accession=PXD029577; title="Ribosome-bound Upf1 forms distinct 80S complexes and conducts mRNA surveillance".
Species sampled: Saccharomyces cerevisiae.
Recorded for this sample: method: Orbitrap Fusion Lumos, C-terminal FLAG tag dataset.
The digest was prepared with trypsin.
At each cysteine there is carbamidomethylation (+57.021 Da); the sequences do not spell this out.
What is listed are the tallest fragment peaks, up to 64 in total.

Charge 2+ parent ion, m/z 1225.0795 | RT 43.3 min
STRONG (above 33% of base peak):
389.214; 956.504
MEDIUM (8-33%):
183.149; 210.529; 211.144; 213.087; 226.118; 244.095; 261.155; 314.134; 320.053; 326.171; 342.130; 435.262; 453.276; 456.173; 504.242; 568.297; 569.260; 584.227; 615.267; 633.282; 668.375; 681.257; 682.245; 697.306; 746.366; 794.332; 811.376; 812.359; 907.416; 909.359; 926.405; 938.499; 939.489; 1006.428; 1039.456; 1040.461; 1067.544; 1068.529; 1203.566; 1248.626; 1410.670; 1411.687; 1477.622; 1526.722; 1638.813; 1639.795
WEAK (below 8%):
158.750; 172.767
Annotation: y2 261.155, y4 389.214, y5 504.242, y6 633.282, y7 746.366, y9 956.504, y14 1638.813, b2 211.144, b3 326.171, b5 569.260, y6-H2O 615.267, y9-H2O 938.499, y10-NH3 1067.544, b7-NH3 794.332, b8-NH3 907.416, a2 183.149, internal PD 213.087, internal QP 226.118, internal EN 244.095, internal PDE 342.130, internal PDEN 456.173, internal PLLED 568.297, internal PDENQ 584.227
Candidate sequences: {"LPDENQNLDYYQPLLEDGANK": "very strong"}
Mods: none
Chemical formula: C107H161N27O39
Calculated mass: 2448.1445 Da
Share of listed intensity explained: 61%
Backbone bonds with an ion: 10 of 20
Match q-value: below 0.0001
Source protein: U3 small nucleolar RNA-associated protein 20 (UTP20, P35194)
Position in protein: 706-726
Organism: Saccharomyces cerevisiae